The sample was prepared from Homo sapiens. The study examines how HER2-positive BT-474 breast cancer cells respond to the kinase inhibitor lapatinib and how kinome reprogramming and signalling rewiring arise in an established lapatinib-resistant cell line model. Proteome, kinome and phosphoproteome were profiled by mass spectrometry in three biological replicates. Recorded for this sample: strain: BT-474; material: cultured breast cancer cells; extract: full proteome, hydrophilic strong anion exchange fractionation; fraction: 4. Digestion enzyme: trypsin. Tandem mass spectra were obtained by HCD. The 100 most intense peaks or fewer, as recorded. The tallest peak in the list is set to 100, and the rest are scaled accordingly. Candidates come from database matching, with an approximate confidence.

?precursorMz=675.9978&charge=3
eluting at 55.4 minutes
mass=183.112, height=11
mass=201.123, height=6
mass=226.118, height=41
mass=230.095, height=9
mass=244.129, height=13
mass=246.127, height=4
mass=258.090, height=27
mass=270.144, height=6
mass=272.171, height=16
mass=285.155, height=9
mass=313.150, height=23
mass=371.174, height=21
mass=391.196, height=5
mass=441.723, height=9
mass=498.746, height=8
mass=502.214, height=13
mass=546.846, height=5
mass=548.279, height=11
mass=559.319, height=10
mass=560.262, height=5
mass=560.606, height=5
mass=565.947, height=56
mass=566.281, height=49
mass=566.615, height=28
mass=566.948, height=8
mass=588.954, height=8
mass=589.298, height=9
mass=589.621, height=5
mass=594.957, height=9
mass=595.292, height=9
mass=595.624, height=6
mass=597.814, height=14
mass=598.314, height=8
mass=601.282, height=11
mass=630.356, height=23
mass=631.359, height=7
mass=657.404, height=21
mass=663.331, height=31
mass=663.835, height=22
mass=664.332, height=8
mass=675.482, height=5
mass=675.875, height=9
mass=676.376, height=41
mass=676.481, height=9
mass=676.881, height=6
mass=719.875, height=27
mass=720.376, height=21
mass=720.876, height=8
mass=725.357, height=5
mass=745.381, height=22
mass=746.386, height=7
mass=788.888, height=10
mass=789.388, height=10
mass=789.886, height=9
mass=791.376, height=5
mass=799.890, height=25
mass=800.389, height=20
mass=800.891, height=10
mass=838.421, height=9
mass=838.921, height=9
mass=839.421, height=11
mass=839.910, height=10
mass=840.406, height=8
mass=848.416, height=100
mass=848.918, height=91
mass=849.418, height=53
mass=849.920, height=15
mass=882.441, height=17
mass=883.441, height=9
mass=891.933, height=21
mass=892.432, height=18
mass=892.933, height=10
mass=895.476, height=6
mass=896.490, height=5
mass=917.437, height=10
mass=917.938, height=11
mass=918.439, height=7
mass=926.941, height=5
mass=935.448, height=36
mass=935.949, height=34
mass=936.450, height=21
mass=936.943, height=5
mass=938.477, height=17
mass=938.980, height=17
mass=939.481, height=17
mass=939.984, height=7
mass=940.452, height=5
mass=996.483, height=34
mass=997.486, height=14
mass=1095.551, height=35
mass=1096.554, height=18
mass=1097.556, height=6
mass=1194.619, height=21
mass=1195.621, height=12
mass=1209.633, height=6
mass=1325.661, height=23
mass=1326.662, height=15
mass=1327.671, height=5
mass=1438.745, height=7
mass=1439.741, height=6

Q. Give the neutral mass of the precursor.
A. Neutral mass: 2024.972 Da; formula: (m/z − 1.00728) × 3.

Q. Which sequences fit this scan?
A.
#1 [Carbamyl]-LSSPC[Carbamidomethyl]IMVVNHDASSIPR (very high, 99%)

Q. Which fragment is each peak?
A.
848.42 y15++
848.92 y15++ isotope
565.95 y15+++
849.42 y15++ 2nd isotope
566.28 y15+++ isotope
226.12 b2-H2O
935.45 y17++
1095.55 y10
935.95 y17++ isotope
996.48 y9
663.33 y12++
566.62 y15+++ 2nd isotope
719.88 y13++
258.09 internal-PC[Carbamidomethyl]
799.89 y14++
630.36 y6
313.15 b3-H2O
1325.66 y12
745.38 y7
663.84 y12++ isotope
720.38 y13++ isotope
371.17 internal-PC[Carbamidomethyl]I
1194.62 y11
936.45 y17++ 2nd isotope
891.93 y16++
800.39 y14++ isotope
892.43 y16++ isotope
1096.55 y10 isotope
882.44 y8
272.17 y2
849.92 y15++ 3rd isotope
1326.66 y12 isotope
997.49 y9 isotope
597.81 y11++
502.21 internal-PC[Carbamidomethyl]IM
244.13 b2
1195.62 y11 isotope
601.28 internal-PC[Carbamidomethyl]IMV
917.94 b17-H2O++ isotope
183.11 internal-SI-H2O
548.28 y10++
800.89 y14++ 2nd isotope
839.91 y15-NH3++
559.32 y5
917.44 b17-H2O++
892.93 y16++ 2nd isotope
595.29 y16+++ isotope
589.30 y11-NH3++
230.10 internal-PC[Carbamidomethyl]-CO
594.96 y16+++
441.72 y8++
883.44 y8 isotope
840.41 y15-NH3++ isotope
566.95 y15+++ 3rd isotope
664.33 y12++ 2nd isotope
598.31 y11++ isotope
498.75 y9++
720.88 y13++ 2nd isotope
746.39 y7 isotope
1438.75 y13
631.36 y6 isotope
918.44 b17-H2O++ 2nd isotope
1439.74 y13 isotope
201.12 internal-SI
595.62 y16+++ 2nd isotope
1097.56 y10 2nd isotope
1327.67 y12 2nd isotope
936.94 y17++ 3rd isotope
926.94 y17-NH3++
791.38 y14-NH3++